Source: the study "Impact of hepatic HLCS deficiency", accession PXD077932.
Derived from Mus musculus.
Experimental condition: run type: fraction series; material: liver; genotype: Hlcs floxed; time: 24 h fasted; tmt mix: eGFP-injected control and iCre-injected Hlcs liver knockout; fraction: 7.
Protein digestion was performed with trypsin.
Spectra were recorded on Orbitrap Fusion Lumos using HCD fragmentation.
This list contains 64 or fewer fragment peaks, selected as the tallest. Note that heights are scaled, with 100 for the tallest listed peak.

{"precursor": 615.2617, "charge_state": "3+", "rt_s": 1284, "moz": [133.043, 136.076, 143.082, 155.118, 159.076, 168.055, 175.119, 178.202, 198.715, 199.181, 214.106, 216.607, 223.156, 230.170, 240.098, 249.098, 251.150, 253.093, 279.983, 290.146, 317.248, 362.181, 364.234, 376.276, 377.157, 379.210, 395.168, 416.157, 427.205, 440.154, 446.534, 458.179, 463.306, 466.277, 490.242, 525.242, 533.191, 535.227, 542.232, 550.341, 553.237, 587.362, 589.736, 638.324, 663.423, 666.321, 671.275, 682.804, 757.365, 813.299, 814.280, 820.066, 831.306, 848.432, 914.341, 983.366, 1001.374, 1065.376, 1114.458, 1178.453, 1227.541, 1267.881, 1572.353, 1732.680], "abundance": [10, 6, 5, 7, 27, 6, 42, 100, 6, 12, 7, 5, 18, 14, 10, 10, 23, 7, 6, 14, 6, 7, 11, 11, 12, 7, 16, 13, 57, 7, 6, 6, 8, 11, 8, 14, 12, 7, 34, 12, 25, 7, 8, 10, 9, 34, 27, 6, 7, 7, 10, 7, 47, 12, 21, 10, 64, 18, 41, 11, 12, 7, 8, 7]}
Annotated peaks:
- 133.043: immonium C(cam)
- 159.076: b2
- 175.119: y1
- 214.106: y3++
- 223.156: internal HL-CO
- 251.150: internal HL
- 253.093: internal DH
- 290.146: y2
- 364.234: internal HLI
- 377.157: internal EQH-H2O
- 379.210: internal QHL
- 395.168: internal EQH
- 416.157: y6++
- 427.205: y3
- 525.242: a5
- 533.191: y8++
- 535.227: b5-H2O
- 542.232: y4
- 553.237: b5
- 589.736: y9++
- 638.324: a6
- 666.321: b6
- 671.275: y5
- 813.299: y6-H2O
- 814.280: y6-NH3
- 831.306: y6
- 848.432: b8-H2O
- 914.341: y7-CH4SO
- 1001.374: y8-CH4SO
- 1065.376: y8
- 1114.458: y9-CH4SO
- 1178.453: y9
- 1227.541: y10-CH4SO
Peptide: SAEQHLISM[Oxidation]C[Carbamidomethyl]EDHDR (0.99)
PTMs: oxidation on M9 and carbamidomethylation on C10 | Chemical formula: C72H114N24O29S2 | Monoisotopic mass: 1842.7625 Da | Explained intensity: 67% | From protein: Bifunctional UDP-N-acetylglucosamine 2-epimerase/N-acetylmannosamine kinase (Gne, Q91WG8) | Residues: 163-177 | Organism: Mus musculus